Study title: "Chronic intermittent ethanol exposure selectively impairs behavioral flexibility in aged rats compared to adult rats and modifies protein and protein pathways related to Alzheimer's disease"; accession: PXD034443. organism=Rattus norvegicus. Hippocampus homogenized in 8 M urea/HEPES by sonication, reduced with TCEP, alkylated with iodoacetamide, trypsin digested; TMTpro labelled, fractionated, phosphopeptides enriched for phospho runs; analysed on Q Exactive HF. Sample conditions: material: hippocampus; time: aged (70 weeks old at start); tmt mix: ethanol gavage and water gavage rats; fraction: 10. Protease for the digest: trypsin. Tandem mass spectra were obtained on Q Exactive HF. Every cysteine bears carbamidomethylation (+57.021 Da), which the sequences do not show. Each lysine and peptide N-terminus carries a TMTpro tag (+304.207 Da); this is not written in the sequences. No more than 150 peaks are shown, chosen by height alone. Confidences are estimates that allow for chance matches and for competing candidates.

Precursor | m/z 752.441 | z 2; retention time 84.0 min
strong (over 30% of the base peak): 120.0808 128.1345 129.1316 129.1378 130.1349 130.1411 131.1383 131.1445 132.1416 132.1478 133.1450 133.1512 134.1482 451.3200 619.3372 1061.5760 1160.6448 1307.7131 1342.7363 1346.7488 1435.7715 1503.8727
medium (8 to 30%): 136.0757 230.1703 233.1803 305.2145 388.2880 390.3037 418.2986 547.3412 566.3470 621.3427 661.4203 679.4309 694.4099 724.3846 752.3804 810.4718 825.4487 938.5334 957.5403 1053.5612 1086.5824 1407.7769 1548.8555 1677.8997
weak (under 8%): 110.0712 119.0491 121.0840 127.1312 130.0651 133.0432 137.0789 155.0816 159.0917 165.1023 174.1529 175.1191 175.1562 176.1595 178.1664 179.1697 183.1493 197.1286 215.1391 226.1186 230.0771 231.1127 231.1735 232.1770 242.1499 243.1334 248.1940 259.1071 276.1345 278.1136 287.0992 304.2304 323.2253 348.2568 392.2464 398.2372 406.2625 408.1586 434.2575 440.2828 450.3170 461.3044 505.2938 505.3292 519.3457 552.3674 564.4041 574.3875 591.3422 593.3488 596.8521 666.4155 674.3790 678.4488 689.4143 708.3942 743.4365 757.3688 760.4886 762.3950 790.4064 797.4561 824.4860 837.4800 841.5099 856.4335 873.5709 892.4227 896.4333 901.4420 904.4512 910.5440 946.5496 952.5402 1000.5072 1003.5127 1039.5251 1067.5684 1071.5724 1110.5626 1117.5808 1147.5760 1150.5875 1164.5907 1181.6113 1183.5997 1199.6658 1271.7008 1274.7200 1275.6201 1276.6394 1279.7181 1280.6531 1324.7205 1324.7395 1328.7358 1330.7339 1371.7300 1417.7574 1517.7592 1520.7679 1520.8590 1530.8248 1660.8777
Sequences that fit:
#1 LEFMLDK (confidence 99%)
Matched intensity: 68%
Bond coverage: 6 of 6
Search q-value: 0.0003
Protein match: PDZ domain-containing protein 8 (Pdzd8, D3ZXY2)
Residues: 1034-1040
Species: Rattus norvegicus
Measured neutral mass: 1502.867 Da
Peak assignments: 120.0808 -> F immonium; 121.0840 -> F immonium iso1; 127.1312 -> reporter; 128.1345 -> reporter; 129.1316 -> reporter; 129.1378 -> reporter; 130.1349 -> reporter; 130.1411 -> reporter; 131.1383 -> reporter; 131.1445 -> reporter; 132.1416 -> reporter; 132.1478 -> reporter; 133.1450 -> reporter; 133.1512 -> reporter; 134.1482 -> reporter; 305.2145 -> intact tag; 390.3037 -> a1; 408.1586 -> internal EFM; 418.2986 -> b1; 451.3200 -> y1; 519.3457 -> a2; 547.3412 -> b2; 566.3470 -> y2; 661.4203 -> y3-H2O; 666.4155 -> a3; 679.4309 -> y3; 694.4099 -> b3; 743.4365 -> parent-H2O++; 797.4561 -> a4; 810.4718 -> y4; 825.4487 -> b4; 910.5440 -> a5; 938.5334 -> b5; 957.5403 -> y5; 1053.5612 -> b6; 1086.5824 -> y6; 1503.8727 -> parent